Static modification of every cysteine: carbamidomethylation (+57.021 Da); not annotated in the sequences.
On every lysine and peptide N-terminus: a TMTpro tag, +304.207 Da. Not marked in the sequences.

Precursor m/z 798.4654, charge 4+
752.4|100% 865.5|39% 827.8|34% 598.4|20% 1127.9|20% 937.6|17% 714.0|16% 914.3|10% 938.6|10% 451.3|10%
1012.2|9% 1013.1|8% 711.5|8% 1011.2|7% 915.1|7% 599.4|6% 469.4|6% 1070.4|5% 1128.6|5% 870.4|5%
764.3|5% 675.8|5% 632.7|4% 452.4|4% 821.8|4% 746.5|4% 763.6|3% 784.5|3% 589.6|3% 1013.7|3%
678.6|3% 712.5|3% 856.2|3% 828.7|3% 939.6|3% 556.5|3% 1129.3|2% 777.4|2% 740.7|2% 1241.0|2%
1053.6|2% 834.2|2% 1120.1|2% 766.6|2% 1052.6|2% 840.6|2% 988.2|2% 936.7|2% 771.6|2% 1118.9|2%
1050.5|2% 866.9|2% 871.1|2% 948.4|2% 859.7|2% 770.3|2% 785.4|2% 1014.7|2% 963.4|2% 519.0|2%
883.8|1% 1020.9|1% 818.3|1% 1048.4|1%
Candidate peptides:
* KEGKPTIVEEDDPELFK (firm, 99%)
Precursor mass error: +1.4 ppm
Intensity explained: 66%
Bond coverage: 7 of 16
Protein match: DnaJ homolog subfamily C member 8 (DNAJC8, O75937)
Position in protein: 143-159
Measured neutral mass: 3189.832 Da
Order not shown by the fragments: K1-K4, P5-I7, V8-D11, P13-E14
Interpreted peaks: 451.3 (y(1)), 452.4 (y(1) iso1), 469.4 (y(5)(2+)), 598.4 (y(2)), 599.4 (y(2) iso1), 678.6 (b(4)(2+)), 711.5 (y(3)), 712.5 (y(3) iso1), 752.4 (b(12)(3+)), 827.8 (b(14)(3+)), 834.2 (b(7)(2+)), 865.5 (b(15)(3+)), 914.3 (b(16)(3+)), 937.6 (y(5)), 938.6 (y(5) iso1), 1070.4 (b(11)(2+)), 1127.9 (b(12)(2+))

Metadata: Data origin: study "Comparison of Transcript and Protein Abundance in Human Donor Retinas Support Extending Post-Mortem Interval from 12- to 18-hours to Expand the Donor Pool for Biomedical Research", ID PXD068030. Species of origin: Homo sapiens. Sample details: material: retina (macular punch inferior to fovea); mixed in multiplex: post-mortem interval 12 h and 18 h, 7 donors; fraction: high pH fraction 29% acetonitrile. Digestion enzyme: trypsin. The peptide ions were fragmented by CID; the mass spectrometer was Orbitrap Eclipse. The fragment scans are low resolution (about ±0.5 m/z).